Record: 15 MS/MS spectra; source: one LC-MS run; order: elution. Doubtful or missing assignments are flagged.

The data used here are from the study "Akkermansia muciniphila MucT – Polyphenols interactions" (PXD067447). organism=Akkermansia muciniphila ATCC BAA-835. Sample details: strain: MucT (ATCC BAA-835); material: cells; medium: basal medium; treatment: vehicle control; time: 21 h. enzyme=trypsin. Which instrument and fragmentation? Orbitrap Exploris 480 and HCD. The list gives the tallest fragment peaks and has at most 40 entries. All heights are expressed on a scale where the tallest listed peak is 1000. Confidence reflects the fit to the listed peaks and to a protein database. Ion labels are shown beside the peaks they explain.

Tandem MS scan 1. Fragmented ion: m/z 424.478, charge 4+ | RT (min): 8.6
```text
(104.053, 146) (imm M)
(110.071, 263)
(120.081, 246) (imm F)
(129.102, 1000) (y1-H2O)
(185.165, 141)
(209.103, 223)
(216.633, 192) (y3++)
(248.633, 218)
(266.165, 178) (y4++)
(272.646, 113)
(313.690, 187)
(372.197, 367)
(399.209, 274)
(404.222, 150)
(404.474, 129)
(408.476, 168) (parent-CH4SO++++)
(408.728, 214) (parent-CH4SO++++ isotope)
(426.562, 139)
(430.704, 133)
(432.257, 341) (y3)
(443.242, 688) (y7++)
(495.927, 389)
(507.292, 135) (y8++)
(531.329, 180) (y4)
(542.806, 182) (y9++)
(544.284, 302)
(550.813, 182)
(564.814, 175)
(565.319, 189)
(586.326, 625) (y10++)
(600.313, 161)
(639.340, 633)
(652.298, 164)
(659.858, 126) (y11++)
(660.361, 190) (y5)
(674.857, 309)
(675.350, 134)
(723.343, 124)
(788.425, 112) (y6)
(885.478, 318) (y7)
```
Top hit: M(ox)KTFSAKPQEVERK, firm

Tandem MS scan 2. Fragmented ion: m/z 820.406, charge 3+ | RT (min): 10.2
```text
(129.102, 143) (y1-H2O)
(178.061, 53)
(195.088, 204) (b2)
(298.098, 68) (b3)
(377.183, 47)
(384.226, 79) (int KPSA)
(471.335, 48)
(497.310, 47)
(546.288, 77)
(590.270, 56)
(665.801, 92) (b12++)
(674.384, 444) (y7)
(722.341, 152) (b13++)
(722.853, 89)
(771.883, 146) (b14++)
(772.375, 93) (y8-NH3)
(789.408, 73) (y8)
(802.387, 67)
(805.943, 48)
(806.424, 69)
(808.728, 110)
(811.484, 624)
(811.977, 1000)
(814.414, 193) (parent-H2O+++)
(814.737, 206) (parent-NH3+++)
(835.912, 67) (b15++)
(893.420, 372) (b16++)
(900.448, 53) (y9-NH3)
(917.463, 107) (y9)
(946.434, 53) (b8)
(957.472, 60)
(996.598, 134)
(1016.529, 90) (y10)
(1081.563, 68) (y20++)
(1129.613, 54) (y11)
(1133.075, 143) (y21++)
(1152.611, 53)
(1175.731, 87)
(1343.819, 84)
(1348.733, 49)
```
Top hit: GHCSYNRKPSAELVQDPSGGTKK, good

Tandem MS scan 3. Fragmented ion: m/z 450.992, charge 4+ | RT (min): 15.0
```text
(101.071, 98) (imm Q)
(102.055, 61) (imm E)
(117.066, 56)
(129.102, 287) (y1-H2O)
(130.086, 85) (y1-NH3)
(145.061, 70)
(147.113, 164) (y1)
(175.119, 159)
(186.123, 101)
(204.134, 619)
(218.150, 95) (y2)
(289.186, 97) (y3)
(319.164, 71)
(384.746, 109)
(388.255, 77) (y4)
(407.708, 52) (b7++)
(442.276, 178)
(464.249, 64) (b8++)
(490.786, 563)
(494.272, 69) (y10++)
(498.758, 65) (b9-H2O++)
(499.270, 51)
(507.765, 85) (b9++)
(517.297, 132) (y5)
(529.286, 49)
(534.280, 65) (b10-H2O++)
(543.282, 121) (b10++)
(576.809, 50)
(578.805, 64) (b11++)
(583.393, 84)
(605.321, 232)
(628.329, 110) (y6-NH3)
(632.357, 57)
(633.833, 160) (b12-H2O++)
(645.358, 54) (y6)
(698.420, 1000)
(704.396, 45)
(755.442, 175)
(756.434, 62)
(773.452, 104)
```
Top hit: AKREAEELSAAQEVAAK, firm
Further peaks fit a co-eluting peptide: LRITVDGK, charge 2, m/z 451.28; its peaks: y2 204.134, y3 319.164, b5 583.393, y6 632.357, b6 698.420, b7 755.442

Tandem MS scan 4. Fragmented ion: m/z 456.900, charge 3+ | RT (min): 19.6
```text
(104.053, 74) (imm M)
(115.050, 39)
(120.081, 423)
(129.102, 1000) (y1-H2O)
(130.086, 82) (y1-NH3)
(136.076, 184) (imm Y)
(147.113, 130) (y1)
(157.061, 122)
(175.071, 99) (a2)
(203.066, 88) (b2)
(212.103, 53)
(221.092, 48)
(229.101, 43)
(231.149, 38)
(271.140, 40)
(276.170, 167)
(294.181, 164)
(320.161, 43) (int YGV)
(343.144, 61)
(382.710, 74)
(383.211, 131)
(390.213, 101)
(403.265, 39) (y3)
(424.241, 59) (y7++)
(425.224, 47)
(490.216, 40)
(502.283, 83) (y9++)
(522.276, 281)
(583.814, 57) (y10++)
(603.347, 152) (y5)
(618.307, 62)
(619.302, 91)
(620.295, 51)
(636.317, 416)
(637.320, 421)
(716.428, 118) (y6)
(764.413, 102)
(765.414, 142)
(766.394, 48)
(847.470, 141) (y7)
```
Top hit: SDYGVMLAEKQK, firm
Further peaks fit a co-eluting peptide: FKNPMFK, charge 2, m/z 456.24; its peaks: b2 276.170, y2 294.181, b3 390.213, y3 425.224, y4 522.276, b5 618.307, y5 636.317, y6 764.413

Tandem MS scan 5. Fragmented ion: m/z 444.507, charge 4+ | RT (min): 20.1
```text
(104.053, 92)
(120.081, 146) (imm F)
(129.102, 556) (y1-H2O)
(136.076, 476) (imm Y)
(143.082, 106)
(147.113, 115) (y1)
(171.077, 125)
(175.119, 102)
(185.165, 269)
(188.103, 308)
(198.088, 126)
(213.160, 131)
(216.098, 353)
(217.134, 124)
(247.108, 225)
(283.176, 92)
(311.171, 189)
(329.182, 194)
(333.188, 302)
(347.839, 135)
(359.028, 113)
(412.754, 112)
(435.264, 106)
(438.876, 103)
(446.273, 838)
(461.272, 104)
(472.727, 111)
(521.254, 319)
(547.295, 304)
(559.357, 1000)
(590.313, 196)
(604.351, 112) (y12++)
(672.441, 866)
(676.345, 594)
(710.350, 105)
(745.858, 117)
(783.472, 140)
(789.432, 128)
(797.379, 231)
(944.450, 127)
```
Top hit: IKYYLFGHGKPGAPVK, tentative
Further peaks fit a co-eluting peptide: NTLIIGTR, charge 2, m/z 444.27; its peaks: y1 175.119, b2 216.098, b3 329.182, y3 333.188, y4 446.273, y5 559.357, y6 672.441

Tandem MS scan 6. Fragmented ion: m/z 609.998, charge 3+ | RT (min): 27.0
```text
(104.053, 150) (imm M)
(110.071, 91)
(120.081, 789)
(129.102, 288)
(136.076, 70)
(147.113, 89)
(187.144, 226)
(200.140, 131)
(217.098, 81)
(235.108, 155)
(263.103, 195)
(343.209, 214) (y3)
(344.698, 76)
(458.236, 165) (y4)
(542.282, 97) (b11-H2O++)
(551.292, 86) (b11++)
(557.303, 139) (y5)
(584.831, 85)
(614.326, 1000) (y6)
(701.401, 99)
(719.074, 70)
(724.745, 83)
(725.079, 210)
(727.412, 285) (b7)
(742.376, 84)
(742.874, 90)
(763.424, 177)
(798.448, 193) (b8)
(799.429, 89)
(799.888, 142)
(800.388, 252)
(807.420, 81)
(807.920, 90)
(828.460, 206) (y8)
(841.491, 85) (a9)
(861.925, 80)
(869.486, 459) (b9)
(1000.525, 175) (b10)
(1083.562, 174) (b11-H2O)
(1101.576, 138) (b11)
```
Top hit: LLSRAEGAAMTLGVDAPR, firm

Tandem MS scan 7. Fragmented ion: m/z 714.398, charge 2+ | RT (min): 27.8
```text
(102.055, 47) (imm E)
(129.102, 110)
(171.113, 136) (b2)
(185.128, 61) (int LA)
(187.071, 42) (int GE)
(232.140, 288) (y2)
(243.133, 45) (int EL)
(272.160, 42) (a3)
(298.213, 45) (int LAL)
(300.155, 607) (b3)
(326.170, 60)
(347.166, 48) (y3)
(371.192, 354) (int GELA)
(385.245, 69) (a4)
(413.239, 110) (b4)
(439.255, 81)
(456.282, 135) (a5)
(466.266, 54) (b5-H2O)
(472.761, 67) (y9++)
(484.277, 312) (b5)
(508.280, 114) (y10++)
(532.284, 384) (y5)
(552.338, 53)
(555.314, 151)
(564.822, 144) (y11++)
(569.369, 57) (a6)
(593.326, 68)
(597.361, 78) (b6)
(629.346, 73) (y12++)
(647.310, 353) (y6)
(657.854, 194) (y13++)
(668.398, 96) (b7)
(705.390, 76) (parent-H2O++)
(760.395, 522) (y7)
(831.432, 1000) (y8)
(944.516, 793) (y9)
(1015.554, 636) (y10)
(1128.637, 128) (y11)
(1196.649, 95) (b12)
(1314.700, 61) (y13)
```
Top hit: IGELALALDGKDGR, firm

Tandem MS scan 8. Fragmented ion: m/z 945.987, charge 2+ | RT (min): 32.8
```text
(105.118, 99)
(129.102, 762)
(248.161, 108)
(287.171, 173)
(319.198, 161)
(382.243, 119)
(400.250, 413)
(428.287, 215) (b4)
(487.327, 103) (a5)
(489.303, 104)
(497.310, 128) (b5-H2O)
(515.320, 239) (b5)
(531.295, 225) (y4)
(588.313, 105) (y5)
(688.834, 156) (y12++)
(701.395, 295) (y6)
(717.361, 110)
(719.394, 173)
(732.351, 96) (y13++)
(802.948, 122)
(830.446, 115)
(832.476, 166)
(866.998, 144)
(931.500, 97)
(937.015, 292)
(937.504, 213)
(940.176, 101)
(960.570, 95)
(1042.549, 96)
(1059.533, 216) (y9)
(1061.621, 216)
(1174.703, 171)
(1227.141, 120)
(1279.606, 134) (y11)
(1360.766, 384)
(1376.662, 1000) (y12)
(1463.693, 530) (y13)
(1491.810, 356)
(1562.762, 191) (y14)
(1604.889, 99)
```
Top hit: KSIVSPGYGWDLGELNR, firm
Further peaks fit a co-eluting peptide: SAKIMGEITKITEGIATK, charge 2, m/z 946.04; its peaks: y2 248.161, b3 287.171, y3 319.198, y5 489.303, b7 717.361, y7 719.394, b8 830.446, y8 832.476, b9 931.500, y9 960.570, y10 1061.621, y11 1174.703, y13 1360.766, y14 1491.810, y15 1604.889

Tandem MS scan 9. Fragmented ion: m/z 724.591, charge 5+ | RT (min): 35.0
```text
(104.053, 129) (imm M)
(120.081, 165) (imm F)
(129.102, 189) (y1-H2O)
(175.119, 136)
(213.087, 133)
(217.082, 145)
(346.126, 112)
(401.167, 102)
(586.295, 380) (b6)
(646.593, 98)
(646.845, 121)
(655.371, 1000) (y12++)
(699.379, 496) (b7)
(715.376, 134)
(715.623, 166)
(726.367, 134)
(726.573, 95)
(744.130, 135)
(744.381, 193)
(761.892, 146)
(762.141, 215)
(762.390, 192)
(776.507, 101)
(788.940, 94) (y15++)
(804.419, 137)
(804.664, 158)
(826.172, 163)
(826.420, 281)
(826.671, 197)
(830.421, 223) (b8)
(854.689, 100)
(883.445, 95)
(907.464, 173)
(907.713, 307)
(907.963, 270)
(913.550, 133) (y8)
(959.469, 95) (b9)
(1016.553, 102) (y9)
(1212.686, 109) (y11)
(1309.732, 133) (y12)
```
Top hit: RGDASVLMEQDGFQPLGKIPAVPPVCPPPKYIAK, good

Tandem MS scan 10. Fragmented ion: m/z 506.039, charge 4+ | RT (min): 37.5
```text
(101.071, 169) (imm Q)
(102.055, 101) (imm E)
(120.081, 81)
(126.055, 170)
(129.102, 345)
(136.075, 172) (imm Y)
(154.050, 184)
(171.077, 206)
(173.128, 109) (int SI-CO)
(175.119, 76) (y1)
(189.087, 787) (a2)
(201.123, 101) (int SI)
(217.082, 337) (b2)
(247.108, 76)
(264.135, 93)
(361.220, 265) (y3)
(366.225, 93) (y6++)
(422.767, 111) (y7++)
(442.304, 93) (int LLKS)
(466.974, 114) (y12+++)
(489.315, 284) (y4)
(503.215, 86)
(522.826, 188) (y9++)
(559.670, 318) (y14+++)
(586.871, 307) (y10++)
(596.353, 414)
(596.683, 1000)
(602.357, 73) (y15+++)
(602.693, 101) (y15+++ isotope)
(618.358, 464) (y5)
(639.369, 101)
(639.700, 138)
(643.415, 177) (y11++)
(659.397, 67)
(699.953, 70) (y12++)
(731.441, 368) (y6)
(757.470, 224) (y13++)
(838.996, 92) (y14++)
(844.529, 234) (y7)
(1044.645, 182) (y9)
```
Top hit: SEQYDLLKSILLEKSVR, firm

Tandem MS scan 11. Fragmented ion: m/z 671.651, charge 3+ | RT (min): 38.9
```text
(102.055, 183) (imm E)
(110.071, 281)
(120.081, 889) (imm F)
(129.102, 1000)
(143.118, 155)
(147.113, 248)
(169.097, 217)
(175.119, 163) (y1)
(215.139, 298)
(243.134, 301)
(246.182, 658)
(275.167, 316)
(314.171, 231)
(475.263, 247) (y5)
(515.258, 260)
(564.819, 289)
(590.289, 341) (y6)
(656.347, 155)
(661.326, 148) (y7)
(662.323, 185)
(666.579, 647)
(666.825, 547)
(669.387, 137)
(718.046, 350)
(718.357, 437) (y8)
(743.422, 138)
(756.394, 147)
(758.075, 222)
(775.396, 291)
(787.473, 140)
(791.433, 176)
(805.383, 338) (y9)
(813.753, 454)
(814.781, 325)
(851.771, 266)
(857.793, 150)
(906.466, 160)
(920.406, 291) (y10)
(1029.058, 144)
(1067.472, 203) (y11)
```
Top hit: GTVNGFAEAVFDSGADAAASR, good

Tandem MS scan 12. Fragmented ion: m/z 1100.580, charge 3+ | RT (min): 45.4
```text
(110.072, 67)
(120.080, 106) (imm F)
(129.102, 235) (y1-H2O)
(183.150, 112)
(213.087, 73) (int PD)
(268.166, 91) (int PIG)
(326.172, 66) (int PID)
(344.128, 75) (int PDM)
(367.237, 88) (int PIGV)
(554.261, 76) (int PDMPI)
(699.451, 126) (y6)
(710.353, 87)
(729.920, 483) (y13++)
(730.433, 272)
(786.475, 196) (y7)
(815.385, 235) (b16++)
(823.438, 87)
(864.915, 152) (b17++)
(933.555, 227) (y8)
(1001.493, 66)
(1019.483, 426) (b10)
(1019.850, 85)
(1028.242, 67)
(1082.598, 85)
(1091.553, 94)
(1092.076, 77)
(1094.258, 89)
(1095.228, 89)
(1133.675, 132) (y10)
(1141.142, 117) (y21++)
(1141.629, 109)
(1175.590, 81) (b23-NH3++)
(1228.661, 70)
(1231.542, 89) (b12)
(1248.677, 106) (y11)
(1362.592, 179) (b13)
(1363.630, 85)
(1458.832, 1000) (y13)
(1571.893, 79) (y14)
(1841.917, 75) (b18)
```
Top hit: GFATGDENKVPDMPIGVIPIDSIFSPVTRVK, good

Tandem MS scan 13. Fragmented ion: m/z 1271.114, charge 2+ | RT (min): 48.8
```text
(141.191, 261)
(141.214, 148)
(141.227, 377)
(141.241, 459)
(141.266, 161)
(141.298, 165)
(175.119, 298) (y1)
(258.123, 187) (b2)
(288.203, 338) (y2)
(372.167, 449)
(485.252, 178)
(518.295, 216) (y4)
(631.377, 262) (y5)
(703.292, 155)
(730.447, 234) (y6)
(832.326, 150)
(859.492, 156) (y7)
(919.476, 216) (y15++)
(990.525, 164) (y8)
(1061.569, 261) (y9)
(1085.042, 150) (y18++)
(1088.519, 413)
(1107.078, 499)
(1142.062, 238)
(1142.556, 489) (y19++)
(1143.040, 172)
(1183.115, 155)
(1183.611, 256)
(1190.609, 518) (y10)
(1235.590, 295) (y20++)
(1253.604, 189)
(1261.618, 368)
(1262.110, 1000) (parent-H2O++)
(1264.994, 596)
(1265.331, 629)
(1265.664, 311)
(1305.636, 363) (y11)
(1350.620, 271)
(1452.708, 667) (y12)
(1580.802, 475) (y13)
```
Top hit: AWDLCDEKKFDEAMEVLTELR, good

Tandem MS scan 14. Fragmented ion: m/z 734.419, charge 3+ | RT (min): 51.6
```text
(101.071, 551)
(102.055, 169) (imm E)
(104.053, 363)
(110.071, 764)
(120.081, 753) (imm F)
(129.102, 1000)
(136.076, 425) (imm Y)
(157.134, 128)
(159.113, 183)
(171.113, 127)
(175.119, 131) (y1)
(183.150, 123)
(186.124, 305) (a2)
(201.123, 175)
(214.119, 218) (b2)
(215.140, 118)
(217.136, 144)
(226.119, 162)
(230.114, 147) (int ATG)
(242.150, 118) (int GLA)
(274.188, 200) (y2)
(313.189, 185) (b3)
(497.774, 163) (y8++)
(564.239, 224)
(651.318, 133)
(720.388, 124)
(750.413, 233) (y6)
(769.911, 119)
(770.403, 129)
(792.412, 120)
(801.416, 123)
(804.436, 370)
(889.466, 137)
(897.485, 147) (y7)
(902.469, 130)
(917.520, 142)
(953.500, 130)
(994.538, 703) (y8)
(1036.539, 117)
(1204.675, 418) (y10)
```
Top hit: NVVLGLATGATPLPFYAELVR, good

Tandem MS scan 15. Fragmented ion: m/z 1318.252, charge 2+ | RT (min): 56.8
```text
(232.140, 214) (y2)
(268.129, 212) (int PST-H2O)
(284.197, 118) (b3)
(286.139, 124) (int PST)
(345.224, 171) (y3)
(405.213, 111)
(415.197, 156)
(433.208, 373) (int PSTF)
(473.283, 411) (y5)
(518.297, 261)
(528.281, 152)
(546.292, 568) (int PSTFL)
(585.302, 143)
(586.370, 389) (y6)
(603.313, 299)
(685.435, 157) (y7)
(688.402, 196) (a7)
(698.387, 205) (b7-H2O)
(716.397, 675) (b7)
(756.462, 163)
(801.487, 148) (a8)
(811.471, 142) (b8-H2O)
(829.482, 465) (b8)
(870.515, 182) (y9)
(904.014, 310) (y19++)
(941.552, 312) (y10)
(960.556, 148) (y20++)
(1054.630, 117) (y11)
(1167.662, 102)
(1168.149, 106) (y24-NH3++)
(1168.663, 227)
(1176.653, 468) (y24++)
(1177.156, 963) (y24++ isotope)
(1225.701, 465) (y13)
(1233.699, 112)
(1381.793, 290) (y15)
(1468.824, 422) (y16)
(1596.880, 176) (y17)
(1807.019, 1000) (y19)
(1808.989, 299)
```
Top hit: GIIPSTFLPLQSGVGNIANAVLGALGR, firm